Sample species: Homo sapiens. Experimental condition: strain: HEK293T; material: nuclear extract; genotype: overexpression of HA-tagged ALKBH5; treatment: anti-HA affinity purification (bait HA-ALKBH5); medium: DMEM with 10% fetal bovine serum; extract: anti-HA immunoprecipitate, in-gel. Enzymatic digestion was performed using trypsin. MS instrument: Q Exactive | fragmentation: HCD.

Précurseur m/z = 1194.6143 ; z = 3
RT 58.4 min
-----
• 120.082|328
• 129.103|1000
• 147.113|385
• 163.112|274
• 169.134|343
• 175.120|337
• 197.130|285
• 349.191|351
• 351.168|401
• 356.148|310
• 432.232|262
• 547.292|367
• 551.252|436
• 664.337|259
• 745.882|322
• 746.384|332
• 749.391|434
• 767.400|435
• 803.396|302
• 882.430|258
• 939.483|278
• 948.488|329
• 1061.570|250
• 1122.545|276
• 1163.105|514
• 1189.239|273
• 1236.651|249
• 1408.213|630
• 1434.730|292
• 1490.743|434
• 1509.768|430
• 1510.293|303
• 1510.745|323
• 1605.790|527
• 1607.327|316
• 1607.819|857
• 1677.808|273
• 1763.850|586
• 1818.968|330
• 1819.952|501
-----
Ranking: no peptide assigned
Observed mass: 3580.821 Da